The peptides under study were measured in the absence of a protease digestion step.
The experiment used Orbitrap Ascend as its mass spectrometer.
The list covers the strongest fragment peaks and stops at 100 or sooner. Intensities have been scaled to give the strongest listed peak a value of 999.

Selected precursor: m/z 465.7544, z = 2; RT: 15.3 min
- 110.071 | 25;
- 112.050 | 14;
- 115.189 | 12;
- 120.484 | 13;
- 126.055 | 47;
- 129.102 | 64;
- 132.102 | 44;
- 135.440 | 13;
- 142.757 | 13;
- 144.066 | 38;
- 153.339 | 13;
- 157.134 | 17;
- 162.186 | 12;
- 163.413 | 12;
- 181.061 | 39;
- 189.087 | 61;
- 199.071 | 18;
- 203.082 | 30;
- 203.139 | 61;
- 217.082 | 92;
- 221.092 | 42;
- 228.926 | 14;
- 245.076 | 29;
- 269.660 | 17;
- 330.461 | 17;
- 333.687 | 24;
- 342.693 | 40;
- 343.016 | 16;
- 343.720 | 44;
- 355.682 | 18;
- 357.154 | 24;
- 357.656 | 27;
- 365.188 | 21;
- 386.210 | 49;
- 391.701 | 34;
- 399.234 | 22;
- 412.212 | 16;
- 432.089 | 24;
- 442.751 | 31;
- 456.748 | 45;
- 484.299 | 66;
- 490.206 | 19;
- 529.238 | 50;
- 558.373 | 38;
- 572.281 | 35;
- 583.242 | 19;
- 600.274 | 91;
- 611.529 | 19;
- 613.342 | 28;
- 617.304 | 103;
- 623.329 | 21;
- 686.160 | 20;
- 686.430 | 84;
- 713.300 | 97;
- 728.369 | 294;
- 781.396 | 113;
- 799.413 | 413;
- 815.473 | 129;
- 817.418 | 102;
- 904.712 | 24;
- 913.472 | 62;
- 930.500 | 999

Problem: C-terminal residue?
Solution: The residue is leucine or isoleucine (L/I).

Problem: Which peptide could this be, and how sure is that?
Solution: DEQRAKAL - 0.99

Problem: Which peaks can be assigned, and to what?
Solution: {"y1": 132.102, "y2": 203.139, "a2": 217.082, "b2": 245.076, "y6++": 343.720, "b6-H2O++": 355.682, "y7-H2O++": 399.234, "precursor-H2O++": 456.748, "int QRAK": 484.299, "b4": 529.238, "y5": 558.373, "a5": 572.281, "b5-NH3": 583.242, "b5": 600.274, "y6": 686.430, "b6": 728.369, "b7-H2O": 781.396, "b7": 799.413, "y7": 815.473, "precursor": 930.500}

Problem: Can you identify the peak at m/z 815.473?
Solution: The peak at m/z 815.473 belongs to y7, i.e. the last 7 residues (EQRAKAL), charge 1+.